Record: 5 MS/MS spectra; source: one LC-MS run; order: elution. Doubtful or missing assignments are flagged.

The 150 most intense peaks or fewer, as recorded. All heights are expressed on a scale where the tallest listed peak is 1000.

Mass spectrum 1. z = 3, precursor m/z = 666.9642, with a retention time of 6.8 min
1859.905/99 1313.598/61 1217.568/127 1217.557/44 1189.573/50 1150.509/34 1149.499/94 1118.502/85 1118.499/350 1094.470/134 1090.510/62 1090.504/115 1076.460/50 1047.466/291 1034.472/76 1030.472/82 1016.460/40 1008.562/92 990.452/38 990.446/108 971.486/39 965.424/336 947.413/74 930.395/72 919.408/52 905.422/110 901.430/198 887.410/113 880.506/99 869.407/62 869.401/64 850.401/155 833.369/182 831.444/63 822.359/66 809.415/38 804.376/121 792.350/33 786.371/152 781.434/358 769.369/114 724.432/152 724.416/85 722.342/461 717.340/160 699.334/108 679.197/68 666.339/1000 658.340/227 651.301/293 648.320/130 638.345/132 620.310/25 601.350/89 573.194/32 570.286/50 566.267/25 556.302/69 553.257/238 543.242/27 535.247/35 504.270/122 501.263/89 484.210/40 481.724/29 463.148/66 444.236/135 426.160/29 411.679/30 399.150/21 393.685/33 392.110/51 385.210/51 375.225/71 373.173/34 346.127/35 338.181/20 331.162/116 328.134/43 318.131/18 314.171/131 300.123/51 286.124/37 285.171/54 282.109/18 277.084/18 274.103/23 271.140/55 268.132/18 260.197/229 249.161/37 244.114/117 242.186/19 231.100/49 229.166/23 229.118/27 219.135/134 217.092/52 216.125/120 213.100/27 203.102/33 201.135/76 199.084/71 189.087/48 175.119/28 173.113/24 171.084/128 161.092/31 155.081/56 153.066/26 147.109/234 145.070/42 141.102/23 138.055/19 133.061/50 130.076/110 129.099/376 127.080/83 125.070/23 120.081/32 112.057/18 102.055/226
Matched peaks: 260.197 -> y(2), 375.225 -> y(3), 504.270 -> y(4), 651.301 -> y(5), 722.342 -> y(6), 850.401 -> y(7), 965.424 -> y(8), 1094.470 -> y(9), 331.162 -> b(3), 501.263 -> b(5), 717.340 -> b(7), 804.376 -> b(8), 905.422 -> b(9), 1034.472 -> b(10), 1149.499 -> b(11), 242.186 -> y(2)-H2O, 658.340 -> y(6)-CH4SO, 833.369 -> y(7)-NH3, 901.430 -> y(8)-CH4SO, 947.413 -> y(8)-H2O, 1030.472 -> y(9)-CH4SO, 1076.460 -> y(9)-H2O, 570.286 -> b(6)-H2O, 699.334 -> b(7)-H2O, 786.371 -> b(8)-H2O, 393.685 -> b(8)-H2O^2+, 887.410 -> b(9)-H2O, 1016.460 -> b(10)-H2O, 274.103 -> internal GSE, 318.131 -> internal EST, 346.127 -> internal TED, 373.173 -> internal DIGS, 392.110 -> internal M(+15.99)ED, 463.148 -> internal AM(+15.99)ED, 102.055 -> imm E, 1150.509 -> b(11) isotope
Best match: SKDIGSESTEDQAM(+15.99)EDIK
Chance of being right: 0.99
Calculated mass: 1997.8735 Da
Intensity explained: 37%
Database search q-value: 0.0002
Observed mass: 1997.871 Da
Residues whose order the peaks leave open: S1-D3, I4-G5, S6-E7, I17-K18

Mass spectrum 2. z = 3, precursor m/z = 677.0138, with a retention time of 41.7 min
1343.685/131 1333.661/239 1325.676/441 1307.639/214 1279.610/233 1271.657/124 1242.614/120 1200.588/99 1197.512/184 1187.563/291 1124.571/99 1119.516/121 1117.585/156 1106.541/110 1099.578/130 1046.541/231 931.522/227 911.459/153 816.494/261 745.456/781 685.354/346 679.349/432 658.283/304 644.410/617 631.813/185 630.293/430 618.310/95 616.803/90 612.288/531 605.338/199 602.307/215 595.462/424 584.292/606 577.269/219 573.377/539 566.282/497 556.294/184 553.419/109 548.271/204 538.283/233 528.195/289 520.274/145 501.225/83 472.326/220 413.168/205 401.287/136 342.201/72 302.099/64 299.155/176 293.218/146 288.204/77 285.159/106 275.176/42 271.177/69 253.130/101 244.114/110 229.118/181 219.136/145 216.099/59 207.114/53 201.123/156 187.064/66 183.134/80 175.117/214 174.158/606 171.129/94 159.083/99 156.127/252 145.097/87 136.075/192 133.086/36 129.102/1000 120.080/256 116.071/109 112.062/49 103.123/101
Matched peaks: 175.117 -> y(1), 288.204 -> y(2), 401.287 -> y(3), 472.326 -> y(4), 573.377 -> y(5), 644.410 -> y(6), 745.456 -> y(7), 816.494 -> y(8), 931.522 -> y(9), 1046.541 -> y(10), 1117.585 -> y(11), 1343.685 -> y(13), 342.201 -> b(3), 685.354 -> b(8), 911.459 -> b(10), 271.177 -> y(2)-NH3, 1099.578 -> y(11)-H2O, 1325.676 -> y(13)-H2O, 216.099 -> internal SGA, 302.099 -> internal ADD, 413.168 -> internal PEAD, 528.195 -> internal PEADD
Best match: LLDGSGAAPEADDATATAILR via the M+1 peak
Chance of being right: 0.98
Calculated mass: 2027.0171 Da
Intensity explained: 32%
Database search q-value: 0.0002
Observed mass: 2028.020 Da (M+1 peak)
Residues whose order the peaks leave open: L1-D3, G4-A8, P9-E10

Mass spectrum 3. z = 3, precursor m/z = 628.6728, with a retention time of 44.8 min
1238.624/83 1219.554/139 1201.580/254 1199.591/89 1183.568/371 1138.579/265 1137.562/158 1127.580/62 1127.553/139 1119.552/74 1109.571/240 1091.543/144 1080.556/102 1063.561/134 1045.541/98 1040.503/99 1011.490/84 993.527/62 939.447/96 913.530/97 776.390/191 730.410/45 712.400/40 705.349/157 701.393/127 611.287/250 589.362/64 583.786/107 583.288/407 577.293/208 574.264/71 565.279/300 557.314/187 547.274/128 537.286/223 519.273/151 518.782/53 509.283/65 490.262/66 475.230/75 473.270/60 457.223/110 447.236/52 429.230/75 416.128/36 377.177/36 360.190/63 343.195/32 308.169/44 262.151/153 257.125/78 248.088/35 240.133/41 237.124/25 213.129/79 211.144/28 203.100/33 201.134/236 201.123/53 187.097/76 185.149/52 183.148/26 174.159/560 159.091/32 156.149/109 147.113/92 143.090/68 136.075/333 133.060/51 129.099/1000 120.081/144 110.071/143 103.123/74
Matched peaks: 262.151 -> y(2), 377.177 -> y(3), 490.262 -> y(4), 577.293 -> y(5), 705.349 -> y(6), 776.390 -> y(7), 939.447 -> y(8), 1040.503 -> y(9), 730.410 -> b(6), 237.124 -> y(4)-NH3^2+, 240.133 -> b(2)-H2O, 712.400 -> b(6)-H2O, 136.075 -> imm Y
Best match: EKPYVILTYAQSLDSR via the M+1 peak
Chance of being right: 0.99
Calculated mass: 1881.9836 Da
Intensity explained: 15%
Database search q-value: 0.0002
Observed mass: 1882.997 Da (M+1 peak)
Residues whose order the peaks leave open: E1-I6, S15-R16

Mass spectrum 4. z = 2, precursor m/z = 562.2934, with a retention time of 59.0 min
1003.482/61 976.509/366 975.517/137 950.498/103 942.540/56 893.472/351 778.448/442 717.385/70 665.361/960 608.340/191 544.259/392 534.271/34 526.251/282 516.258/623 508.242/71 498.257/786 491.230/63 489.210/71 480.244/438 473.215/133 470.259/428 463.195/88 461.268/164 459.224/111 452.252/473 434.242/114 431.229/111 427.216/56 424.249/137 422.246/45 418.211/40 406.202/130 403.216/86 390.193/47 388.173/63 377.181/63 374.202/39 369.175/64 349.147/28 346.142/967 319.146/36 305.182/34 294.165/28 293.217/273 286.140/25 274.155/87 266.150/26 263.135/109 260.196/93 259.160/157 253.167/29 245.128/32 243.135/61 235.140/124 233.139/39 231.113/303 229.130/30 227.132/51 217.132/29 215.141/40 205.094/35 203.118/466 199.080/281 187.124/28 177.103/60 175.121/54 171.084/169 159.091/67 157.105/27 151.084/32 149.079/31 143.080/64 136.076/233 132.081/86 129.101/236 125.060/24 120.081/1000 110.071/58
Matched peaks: 260.196 -> y(2), 461.268 -> y(4), 608.340 -> y(5), 665.361 -> y(6), 778.448 -> y(7), 893.472 -> y(8), 950.498 -> y(9), 231.113 -> b(2), 346.142 -> b(3), 459.224 -> b(4), 129.101 -> y(1)-H2O, 203.118 -> a(2), 431.229 -> a(4), 286.140 -> internal GDL, 120.081 -> imm F
Best match: (+26.02)-FGDLGFNSLK
Chance of being right: 0.70
Observed mass: 1122.572 Da

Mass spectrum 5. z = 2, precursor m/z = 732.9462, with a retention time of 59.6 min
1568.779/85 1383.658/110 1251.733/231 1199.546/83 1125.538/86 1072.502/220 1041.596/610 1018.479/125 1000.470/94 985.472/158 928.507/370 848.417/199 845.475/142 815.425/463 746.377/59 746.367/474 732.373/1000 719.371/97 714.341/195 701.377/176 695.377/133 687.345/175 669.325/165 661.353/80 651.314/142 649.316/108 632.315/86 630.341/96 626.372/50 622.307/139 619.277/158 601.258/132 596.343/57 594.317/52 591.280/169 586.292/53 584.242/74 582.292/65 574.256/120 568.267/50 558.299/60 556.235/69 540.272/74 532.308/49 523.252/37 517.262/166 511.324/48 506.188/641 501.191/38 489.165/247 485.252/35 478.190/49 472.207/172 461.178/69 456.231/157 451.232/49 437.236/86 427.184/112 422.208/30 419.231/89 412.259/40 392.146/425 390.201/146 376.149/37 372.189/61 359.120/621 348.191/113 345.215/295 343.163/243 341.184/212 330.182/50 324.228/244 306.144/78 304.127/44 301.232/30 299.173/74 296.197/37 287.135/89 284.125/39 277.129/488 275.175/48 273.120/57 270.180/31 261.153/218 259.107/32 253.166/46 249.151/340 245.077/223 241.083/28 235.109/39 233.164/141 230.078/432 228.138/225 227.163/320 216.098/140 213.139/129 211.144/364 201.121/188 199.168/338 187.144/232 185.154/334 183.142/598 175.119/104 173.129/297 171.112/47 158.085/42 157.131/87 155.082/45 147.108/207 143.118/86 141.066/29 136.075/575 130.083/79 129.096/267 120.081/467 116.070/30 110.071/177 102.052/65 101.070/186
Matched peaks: 345.215 -> y(3), 517.262 -> y(5), 630.341 -> y(6), 701.377 -> y(7), 815.425 -> y(8), 928.507 -> y(9), 1041.596 -> y(10), 1251.733 -> y(12), 626.372 -> y(12)^2+
Best match: LVPILINAIGDPTK via the M+1 peak
Chance of being right: 0.90
Calculated mass: 1462.8759 Da
Intensity explained: 12%
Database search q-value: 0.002
Observed mass: 1463.878 Da (M+1 peak)
Residues whose order the peaks leave open: L1-V2, P3-I4, G10-D11, P12-K14

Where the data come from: Digested with trypsin.